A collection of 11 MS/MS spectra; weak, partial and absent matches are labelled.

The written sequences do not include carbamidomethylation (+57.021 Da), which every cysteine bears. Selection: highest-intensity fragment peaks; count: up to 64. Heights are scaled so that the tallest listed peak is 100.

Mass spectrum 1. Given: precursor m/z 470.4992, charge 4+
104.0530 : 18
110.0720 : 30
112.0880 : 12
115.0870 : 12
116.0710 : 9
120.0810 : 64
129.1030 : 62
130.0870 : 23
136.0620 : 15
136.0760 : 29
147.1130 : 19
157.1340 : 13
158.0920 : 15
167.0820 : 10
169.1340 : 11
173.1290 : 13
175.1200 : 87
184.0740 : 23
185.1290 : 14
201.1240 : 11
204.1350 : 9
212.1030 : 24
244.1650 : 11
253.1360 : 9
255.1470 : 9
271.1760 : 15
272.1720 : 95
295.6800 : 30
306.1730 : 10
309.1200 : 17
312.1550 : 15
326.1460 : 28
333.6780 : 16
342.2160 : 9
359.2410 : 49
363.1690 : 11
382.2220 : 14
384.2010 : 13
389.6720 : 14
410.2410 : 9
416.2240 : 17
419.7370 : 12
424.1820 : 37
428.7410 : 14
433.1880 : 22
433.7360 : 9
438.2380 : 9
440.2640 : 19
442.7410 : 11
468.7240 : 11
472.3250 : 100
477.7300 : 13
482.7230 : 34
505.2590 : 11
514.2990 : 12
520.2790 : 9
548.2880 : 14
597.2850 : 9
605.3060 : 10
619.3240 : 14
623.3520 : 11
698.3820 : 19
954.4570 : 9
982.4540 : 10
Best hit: RRQS(+79.97)TSSVPNNVIALR via the M+1 peak [50%] or RRQST(+79.97)SSVPNNVIALR via the M+1 peak [30%] or RRQSTS(+79.97)SVPNNVIALR via the M+1 peak [10%] or RRQSTSS(+79.97)VPNNVIALR via the M+1 peak [10%]
From protein: C2H2 type zinc finger domain-containing protein (NCU07952, Q7S932); Residues: 446-461; Observed mass: 1877.968 Da (M+1 peak)
Assignments, taking the likeliest candidate:
175.1200,y_1 +R
359.2410,y_3 +AL
472.3250,y_4 +I
982.4540,b_8
597.2850,b_10^2 +PN
158.0920,y_1-17
271.1760,y_2-17
342.2160,y_3-17
440.2640,y_8-17^2
306.1730,b_5-98^2
698.3820,b_6-98
389.6720,b_6-18^2
433.1880,b_7-18^2
442.7410,b_8-98^2
482.7230,b_8-18^2
548.2880,b_10-98^2
605.3060,b_11-98^2
954.4570,a_8
326.1460,internal PNN
112.0880,Imm-R-17

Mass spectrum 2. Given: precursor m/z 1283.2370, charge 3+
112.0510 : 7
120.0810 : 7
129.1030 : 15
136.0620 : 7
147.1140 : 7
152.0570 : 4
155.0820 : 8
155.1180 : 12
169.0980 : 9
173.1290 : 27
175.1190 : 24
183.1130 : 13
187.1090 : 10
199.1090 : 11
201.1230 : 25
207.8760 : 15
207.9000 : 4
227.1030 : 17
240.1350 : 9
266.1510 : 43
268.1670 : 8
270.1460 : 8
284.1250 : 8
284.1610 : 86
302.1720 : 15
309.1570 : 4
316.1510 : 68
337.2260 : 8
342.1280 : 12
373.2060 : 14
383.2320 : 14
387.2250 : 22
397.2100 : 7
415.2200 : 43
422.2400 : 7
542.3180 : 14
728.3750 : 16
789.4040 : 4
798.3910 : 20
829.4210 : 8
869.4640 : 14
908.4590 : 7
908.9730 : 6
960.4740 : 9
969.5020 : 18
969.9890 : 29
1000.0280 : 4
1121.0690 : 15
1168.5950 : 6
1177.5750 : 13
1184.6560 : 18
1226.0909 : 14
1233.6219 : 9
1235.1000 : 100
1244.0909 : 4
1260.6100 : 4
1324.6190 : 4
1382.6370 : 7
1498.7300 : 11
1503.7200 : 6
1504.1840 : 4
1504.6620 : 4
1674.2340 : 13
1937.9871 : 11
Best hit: ISTVPEDNEDEYDNES(+79.97)IRFGGPEVLMTPAQEQR via the M+2 peak [85%]
From protein: Dim2-associated protein 1 (dap-1, V5IMT0); Residues: 1339-1371; Observed mass: 3846.689 Da (M+2 peak)
Assignments:
175.1190,y_1 +R
728.3750,y_6
829.4210,y_7 +T
415.2200,y_7^2
960.4740,y_8 +M
908.4590,y_16^2
201.1230,b_2 +IS
302.1720,b_3 +T
1121.0690,y_20-98^2
1324.6190,y_23-98^2
1674.2340,y_29-98^2
183.1130,b_2-18
284.1610,b_3-18
383.2320,b_4-18
173.1290,a_2
270.1460,internal TPA
284.1250,internal GPE
120.0810,Imm-F

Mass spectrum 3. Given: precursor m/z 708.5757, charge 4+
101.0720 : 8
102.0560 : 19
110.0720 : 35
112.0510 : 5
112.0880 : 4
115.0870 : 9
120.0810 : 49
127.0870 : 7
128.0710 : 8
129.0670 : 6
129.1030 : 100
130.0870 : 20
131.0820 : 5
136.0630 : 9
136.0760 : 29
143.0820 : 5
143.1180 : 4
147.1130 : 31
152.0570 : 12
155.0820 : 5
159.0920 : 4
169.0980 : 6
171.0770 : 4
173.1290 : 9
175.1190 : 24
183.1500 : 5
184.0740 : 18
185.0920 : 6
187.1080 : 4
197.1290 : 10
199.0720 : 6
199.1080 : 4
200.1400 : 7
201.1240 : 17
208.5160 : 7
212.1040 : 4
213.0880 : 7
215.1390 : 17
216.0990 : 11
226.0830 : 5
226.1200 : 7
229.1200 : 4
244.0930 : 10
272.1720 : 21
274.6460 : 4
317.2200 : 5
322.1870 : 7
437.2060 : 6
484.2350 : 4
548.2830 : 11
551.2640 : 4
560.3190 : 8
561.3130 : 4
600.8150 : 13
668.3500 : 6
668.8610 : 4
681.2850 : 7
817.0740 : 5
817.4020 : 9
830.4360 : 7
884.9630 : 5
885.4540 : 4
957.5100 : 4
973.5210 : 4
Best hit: unidentified
Observed mass: 2830.274 Da

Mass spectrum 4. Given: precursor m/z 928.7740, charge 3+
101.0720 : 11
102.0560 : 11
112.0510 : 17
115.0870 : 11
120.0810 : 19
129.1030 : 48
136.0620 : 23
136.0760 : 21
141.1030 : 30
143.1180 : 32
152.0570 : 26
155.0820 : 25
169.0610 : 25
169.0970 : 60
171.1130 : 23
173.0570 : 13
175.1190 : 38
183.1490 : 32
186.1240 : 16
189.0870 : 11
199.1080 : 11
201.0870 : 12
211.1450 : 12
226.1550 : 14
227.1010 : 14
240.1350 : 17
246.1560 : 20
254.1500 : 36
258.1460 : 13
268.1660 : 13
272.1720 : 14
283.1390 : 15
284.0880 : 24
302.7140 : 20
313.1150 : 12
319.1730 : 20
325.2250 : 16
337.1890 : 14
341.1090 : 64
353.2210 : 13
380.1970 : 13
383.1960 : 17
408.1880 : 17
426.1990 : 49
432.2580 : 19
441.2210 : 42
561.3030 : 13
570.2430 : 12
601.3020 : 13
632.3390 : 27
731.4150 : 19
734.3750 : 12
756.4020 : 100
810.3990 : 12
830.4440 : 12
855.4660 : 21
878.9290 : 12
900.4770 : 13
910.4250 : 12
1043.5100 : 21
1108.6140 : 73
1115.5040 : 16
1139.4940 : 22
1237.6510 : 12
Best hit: ASRGS(+79.97)PPPPET(+79.97)PIVEPGVVPGGGIEAR via the M+1 peak [75%] or AS(+79.97)RGSPPPPET(+79.97)PIVEPGVVPGGGIEAR via the M+1 peak [10%]
From protein: Fso1 (so, Q7SDK1); Residues: 256-282; Observed mass: 2783.300 Da (M+1 peak)
Assignments, taking the likeliest candidate:
175.1190,y_1 +R
246.1560,y_2 +A
756.4020,y_8
855.4660,y_9 +V
1108.6140,y_12 +PGV
1237.6510,y_13 +E
441.2210,b_5-98
1139.4940,b_11-98
570.2430,b_11-98^2
254.1500,internal PGV
353.2210,internal PGVV
102.0560,Imm-E

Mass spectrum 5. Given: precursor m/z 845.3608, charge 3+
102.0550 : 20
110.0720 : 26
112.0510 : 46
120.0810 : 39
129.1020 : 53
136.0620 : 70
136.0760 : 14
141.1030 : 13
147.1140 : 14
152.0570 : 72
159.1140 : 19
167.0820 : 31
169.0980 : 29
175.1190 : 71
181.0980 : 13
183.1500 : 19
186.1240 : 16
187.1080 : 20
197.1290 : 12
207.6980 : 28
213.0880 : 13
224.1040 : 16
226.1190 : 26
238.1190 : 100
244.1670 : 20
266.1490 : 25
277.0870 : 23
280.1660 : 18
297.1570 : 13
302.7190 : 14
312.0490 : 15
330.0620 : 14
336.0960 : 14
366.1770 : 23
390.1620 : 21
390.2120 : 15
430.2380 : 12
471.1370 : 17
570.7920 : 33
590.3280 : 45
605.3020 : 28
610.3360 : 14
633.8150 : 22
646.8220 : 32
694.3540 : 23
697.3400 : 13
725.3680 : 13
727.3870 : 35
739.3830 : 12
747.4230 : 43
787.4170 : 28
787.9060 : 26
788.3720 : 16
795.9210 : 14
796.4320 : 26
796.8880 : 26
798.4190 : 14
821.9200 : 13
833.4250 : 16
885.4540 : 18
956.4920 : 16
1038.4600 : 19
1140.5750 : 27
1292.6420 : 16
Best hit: LTS(+79.97)PAQS(+79.97)PLATS(+79.97)PSASAHSLSQR [40%] or LT(+79.97)SPAQS(+79.97)PLATS(+79.97)PSASAHSLSQR [25%] or LT(+79.97)S(+79.97)PAQSPLATS(+79.97)PSASAHSLSQR [10%] or LTSPAQS(+79.97)PLAT(+79.97)S(+79.97)PSASAHSLSQR [5%]
Observed mass: 2533.061 Da
Assignments, taking the likeliest candidate:
175.1190,y_1 +R
390.2120,y_3 +SQ
590.3280,y_5 +SL
727.3870,y_6 +H
798.4190,y_7 +A
885.4540,y_8 +S
956.4920,y_9 +A
1140.5750,y_11 +PS
570.7920,y_11^2
605.3020,y_12-98^2
788.3720,y_15-17^2
197.1290,b_2-18
297.1570,internal PAQ
336.0960,internal S(+79.97)PA
110.0720,Imm-H

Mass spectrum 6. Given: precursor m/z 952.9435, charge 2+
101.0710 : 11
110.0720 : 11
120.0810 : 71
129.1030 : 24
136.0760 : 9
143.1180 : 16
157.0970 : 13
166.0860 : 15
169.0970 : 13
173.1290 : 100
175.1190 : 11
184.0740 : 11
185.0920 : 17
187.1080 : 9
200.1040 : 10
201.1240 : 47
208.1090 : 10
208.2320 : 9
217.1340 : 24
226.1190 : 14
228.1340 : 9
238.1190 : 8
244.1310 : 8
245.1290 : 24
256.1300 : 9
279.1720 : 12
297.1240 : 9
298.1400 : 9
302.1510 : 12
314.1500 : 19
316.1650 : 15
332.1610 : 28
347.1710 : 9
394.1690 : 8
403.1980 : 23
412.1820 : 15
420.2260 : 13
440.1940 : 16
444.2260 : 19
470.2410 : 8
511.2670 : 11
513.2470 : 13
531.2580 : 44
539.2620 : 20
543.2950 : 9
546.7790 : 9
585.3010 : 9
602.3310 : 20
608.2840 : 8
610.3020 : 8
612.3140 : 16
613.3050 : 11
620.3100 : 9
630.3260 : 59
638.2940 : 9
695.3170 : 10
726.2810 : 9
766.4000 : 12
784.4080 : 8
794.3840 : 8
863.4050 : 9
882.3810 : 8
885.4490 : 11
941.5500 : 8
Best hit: SPFAQVPGTSS(+79.97)PFGVSIF [70%] or SPFAQVPGTS(+79.97)SPFGVSIF [20%] or SPFAQVPGTSSPFGVS(+79.97)IF [5%]
From protein: RNA binding protein Jsn1 (NCU06199, Q7SBC4); Residues: 206-223; Observed mass: 1903.872 Da
Assignments, taking the likeliest candidate:
166.0860,y_1 +F
279.1720,y_2 +I
185.0920,b_2 +SP
332.1610,b_3 +F
403.1980,b_4 +A
531.2580,b_5 +Q
630.3260,b_6 +V
784.4080,b_8 +PG
885.4490,b_9 +T
314.1500,b_3-18
513.2470,b_5-18
612.3140,b_6-18
613.3050,b_6-17
157.0970,a_2
602.3310,a_6
226.1190,internal GVS-18
238.1190,internal PGT-18
244.1310,internal GVS
256.1300,internal PGT
302.1510,internal PFG
316.1650,internal PFA
347.1710,internal FAQ
444.2260,internal PFAQ
543.2950,internal PFAQV
101.0710,Imm-Q
120.0810,Imm-F

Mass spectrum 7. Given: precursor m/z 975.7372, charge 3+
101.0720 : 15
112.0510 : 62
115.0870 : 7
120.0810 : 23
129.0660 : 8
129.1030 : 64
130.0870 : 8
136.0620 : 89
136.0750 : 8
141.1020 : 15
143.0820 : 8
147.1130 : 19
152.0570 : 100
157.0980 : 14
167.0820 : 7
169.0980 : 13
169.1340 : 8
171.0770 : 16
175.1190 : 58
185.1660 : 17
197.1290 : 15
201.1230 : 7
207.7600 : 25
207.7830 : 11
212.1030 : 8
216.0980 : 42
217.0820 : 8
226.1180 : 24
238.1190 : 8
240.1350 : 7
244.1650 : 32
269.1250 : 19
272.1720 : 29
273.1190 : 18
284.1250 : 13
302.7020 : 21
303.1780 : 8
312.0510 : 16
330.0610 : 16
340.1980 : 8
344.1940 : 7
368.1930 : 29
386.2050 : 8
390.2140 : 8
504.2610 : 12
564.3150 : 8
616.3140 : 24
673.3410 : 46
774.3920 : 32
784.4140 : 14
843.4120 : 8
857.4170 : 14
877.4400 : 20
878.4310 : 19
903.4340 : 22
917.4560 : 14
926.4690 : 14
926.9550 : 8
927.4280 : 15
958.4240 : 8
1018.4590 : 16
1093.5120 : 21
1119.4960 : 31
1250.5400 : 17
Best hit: VGAGTPVTSDAVS(+79.97)DAS(+79.97)VMTDETGGQQQR via the M+1 peak [30%] or VGAGTPVTS(+79.97)DAVSDAS(+79.97)VMTDETGGQQQR via the M+1 peak [15%] or VGAGTPVTS(+79.97)DAVS(+79.97)DASVMTDETGGQQQR via the M+1 peak [10%] or VGAGTPVT(+79.97)SDAVSDAS(+79.97)VMTDETGGQQQR via the M+1 peak [10%]
Observed mass: 2924.190 Da (M+1 peak)
Assignments, taking the likeliest candidate:
175.1190,y_1 +R
303.1780,y_2 +Q
616.3140,y_5 +GQQ
673.3410,y_6 +G
774.3920,y_7 +T
903.4340,y_8 +E
1018.4590,y_9 +D
1119.4960,y_10 +T
1250.5400,y_11 +M
157.0980,b_2 +VG
386.2050,b_5 +AGT
368.1930,b_5-18
564.3150,b_7-18
129.1030,a_2
216.0980,internal TGG
101.0720,Imm-Q

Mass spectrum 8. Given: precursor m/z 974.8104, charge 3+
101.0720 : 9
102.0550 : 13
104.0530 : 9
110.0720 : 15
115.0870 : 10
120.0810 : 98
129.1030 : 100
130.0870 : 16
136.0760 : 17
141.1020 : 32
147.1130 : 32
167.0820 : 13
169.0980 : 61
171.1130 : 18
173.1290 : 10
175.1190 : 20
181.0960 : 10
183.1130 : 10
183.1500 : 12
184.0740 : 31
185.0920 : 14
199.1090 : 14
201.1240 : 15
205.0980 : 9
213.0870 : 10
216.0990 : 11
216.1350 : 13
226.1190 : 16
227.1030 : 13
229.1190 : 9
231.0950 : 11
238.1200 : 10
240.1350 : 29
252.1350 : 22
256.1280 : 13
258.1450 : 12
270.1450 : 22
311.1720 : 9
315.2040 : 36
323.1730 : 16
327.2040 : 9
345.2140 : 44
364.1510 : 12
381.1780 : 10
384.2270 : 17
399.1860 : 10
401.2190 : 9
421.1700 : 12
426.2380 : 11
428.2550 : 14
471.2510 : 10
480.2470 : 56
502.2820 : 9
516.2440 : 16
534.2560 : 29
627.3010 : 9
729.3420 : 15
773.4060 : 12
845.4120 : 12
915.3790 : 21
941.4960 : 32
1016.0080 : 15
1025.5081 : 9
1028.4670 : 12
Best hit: LGFTDIKPTTNRDDDLPPIAQ(+0.98)ST(+79.97)PTK [65%] or LGFTDIKPTTN(+0.98)RDDDLPPIAQST(+79.97)PTK [10%] or LGFTDIKPTTNRDDDLPPIAQST(+79.97)PTK via the M+1 peak [10%]
From protein: Erythromycin esterase (NCU00222, U9W362); Residues: 98-123; Observed mass: 2921.409 Da
Assignments, taking the likeliest candidate:
147.1130,y_1 +K
345.2140,y_3 +PT
171.1130,b_2 +LG
534.2560,b_5 +FTD
845.4120,b_15^2
129.1030,y_1-18
130.0870,y_1-17
327.2040,y_3-18
428.2550,y_4-98
258.1450,y_5-98^2
1025.5081,y_19-98^2
401.2190,b_4-18
516.2440,b_5-18
364.1510,internal FTD
421.1700,internal GFTD
120.0810,Imm-F

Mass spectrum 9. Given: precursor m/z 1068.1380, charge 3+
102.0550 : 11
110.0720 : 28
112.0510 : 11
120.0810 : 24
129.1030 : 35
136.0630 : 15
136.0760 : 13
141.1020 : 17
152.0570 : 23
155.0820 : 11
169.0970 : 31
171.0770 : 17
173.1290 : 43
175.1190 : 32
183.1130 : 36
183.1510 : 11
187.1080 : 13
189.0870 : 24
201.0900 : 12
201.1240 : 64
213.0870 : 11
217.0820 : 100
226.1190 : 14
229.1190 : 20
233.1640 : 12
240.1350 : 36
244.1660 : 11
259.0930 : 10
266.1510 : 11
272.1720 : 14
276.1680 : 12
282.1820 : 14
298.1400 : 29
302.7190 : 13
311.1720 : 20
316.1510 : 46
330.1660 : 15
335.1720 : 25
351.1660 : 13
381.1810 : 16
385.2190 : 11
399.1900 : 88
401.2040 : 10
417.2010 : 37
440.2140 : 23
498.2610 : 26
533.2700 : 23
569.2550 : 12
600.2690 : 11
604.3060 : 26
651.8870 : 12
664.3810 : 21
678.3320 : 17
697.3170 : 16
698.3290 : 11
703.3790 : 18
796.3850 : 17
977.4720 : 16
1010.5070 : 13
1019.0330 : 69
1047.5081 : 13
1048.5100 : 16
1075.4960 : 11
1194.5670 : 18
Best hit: TDVTVEAPAAAEEQVKDAEGDVS(+79.97)MKEETTA via the M+1 peak [60%]
Observed mass: 3201.392 Da (M+1 peak)
Assignments:
678.3320,y_6
217.0820,b_2 +TD
316.1510,b_3 +V
417.2010,b_4 +T
977.4720,y_9-98
1194.5670,y_23-98^2
298.1400,b_3-18
399.1900,b_4-18
498.2610,b_5-18
698.3290,b_7-18
189.0870,a_2
240.1350,internal APA
311.1720,internal APAA
330.1660,internal TVE
401.2040,internal TVEA
440.2140,internal PAAAE
569.2550,internal PAAAEE
102.0550,Imm-E

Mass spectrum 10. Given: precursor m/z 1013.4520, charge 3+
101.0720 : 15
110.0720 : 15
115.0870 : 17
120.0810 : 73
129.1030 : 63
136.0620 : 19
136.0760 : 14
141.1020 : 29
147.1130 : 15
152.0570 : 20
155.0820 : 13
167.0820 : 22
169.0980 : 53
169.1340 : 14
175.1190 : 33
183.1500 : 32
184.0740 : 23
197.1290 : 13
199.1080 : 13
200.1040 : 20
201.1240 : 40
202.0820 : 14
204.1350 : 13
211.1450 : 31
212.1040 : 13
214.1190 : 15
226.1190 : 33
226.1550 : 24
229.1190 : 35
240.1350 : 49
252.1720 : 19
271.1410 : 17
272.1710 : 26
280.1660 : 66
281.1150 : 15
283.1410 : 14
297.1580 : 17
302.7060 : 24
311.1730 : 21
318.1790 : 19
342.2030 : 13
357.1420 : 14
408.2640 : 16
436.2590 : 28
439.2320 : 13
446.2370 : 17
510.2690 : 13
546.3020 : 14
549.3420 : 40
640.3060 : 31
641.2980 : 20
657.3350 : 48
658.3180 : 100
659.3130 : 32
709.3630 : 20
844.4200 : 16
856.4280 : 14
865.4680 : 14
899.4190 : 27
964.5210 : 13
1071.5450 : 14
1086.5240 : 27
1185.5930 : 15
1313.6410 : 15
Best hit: ERAES(+79.97)ESKPSGDQDQGAVTEFYGLSNR via the M+1 peak [40%] or ERAESES(+79.97)KPSGDQDQGAVTEFYGLSNR via the M+1 peak [35%] or ERAESESKPS(+79.97)GDQDQGAVTEFYGLSNR via the M+1 peak [10%]
From protein: Homeobox domain-containing protein (NCU03070, V5IPF0); Residues: 135-161; Observed mass: 3037.334 Da (M+1 peak)
Assignments, taking the likeliest candidate:
175.1190,y_1 +R
546.3020,y_5
709.3630,y_6 +Y
856.4280,y_7 +F
1086.5240,y_9 +TE
1185.5930,y_10 +V
1313.6410,y_12 +GA
657.3350,y_12^2
899.4190,b_8-98
101.0720,Imm-Q
120.0810,Imm-F
136.0760,Imm-Y

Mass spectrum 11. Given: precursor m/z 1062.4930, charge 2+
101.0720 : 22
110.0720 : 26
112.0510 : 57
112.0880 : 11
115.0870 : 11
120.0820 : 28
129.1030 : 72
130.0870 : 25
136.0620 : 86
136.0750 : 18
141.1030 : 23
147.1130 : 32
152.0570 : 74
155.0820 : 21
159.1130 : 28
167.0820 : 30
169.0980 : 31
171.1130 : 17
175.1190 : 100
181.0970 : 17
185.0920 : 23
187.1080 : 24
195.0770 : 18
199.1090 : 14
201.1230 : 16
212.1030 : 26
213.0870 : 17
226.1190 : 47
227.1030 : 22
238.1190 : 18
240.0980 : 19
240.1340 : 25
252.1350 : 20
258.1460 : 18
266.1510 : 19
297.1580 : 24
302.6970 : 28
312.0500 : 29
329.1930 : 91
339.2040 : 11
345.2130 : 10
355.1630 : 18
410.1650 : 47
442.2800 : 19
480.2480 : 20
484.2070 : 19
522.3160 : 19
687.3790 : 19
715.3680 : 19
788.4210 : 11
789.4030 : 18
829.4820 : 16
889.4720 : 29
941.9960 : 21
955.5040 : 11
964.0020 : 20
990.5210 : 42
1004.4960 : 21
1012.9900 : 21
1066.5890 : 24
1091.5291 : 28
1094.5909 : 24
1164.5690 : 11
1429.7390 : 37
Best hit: ESQT(+79.97)PAPQLSSQLSGEVER via the M+1 peak [35%]
Observed mass: 2122.971 Da (M+1 peak)
Assignments:
175.1190,y_1 +R
789.4030,y_7
1004.4960,y_9 +SQ
1091.5291,y_10 +S
1429.7390,y_13 +PQL
715.3680,y_13^2
1012.9900,precursor-98^2
101.0720,Imm-Q
112.0880,Imm-R-17

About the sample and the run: The sample under study is from Neurospora crassa. The protein sample was treated with trypsin for digestion. Data were collected on Q Exactive.